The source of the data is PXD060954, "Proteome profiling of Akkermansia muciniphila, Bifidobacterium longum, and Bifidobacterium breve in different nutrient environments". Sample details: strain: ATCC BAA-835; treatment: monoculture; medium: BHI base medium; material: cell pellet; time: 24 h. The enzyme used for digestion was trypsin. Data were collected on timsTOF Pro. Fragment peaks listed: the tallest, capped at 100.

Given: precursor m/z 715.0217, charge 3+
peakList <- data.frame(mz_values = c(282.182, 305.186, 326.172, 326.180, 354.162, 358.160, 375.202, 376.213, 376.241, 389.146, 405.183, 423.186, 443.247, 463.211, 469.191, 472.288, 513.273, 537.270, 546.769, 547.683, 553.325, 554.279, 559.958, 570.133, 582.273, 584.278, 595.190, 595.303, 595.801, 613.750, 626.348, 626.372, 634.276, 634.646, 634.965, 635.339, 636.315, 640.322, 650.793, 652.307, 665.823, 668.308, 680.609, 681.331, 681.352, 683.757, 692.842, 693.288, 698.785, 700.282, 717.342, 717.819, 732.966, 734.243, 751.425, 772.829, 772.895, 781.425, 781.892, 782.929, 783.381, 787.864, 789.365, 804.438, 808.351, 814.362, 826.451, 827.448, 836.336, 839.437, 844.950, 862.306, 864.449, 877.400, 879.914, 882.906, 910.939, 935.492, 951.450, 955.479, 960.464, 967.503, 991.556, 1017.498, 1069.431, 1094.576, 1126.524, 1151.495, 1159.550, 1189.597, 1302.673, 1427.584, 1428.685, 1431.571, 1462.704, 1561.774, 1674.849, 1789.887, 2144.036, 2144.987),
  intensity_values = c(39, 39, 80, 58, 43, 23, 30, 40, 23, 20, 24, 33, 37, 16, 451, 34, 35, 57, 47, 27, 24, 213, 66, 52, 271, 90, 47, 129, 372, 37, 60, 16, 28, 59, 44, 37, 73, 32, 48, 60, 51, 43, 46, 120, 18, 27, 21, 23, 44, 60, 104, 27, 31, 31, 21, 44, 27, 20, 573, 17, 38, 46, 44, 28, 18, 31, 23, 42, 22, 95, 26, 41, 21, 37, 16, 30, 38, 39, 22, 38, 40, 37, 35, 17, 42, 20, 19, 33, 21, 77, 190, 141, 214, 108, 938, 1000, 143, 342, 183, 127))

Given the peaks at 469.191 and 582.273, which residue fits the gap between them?
Observed 113.082, residue mass 113.084, matched to leucine or isoleucine (L/I).

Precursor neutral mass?
Neutral mass: 2142.043 Da; formula: (m/z − 1.00728) × 3.

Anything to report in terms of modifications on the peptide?
Yes, the peptide is modified: cyclisation to pyroglutamate on the N-terminus and carbamidomethylation on C7.

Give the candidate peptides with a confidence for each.
[Gln->pyro-Glu]-QLEDIVC[Carbamidomethyl]IPHEEAIHASAK
Chance of being right: 99%
Other candidates: -

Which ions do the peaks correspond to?
y3: 305.19
a3: 326.17
b3: 354.16
internal LED: 358.16
y4: 376.21
b4: 469.19
y5: 513.27
y10^2+: 546.77
a5: 554.28
b5: 582.27
y11^2+: 595.30
y6: 626.37
b11-NH3^2+: 650.79
b6: 681.35
y14-NH3^2+: 772.90
y8: 826.45
b16-H2O^2+: 910.94
y17-NH3^2+: 951.45
y9: 955.48
y11: 1189.60
y12: 1302.67
y13: 1462.70
y14: 1561.77
y15: 1674.85
y16: 1789.89